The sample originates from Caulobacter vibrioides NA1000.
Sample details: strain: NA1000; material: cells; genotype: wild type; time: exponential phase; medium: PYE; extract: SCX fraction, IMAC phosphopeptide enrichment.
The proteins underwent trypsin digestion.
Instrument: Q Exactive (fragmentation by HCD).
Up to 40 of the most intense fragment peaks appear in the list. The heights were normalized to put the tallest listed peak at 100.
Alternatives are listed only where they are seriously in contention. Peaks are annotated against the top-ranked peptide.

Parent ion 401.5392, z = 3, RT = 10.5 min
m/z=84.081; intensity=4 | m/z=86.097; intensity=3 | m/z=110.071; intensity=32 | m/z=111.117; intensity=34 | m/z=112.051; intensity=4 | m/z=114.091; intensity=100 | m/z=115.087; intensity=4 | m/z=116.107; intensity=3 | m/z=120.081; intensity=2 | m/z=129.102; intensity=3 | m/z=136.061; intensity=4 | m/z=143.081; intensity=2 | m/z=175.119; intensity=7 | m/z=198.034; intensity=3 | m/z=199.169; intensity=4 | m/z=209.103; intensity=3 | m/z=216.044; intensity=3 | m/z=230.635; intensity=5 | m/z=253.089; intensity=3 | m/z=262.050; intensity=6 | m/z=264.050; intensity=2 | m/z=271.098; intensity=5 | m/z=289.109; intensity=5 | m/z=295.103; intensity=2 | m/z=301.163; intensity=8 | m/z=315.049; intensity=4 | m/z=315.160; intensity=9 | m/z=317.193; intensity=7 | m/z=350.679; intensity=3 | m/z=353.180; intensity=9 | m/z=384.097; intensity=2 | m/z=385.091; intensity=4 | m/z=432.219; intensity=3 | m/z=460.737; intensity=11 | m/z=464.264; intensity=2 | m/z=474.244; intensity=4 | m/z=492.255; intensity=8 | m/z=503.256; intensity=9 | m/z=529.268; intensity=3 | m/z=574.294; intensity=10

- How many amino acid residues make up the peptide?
  Number of residues: 11.

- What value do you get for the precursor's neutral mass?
  1201.596 Da [(m/z − 1.00728) × 3].

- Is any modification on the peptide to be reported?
  Modifications to report: none.

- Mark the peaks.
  {"175.119": "y1 +R", "317.193": "y3 +AA", "432.219": "y4 +D", "503.256": "y5 +A", "574.294": "y6 +A", "492.255": "b4", "315.160": "b5++ +H", "350.679": "b6++ +A", "474.244": "b4-H2O", "464.264": "a4", "110.071": "immonium H", "120.081": "immonium F"}

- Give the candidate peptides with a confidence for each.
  {"RSFTHAADAAR": "99%"}

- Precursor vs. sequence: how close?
  The calculated m/z is 401.5390, so the error is +0.5 ppm.

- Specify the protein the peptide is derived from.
  DUF883 domain-containing protein (CCNA_03674, A0A0H3CC69), residues 27 to 37.

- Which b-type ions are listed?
  b4, b5 and b6.

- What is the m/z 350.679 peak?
  The m/z 350.679 peak is b6++, meaning the first 6 residues (RSFTHA), charge 2+.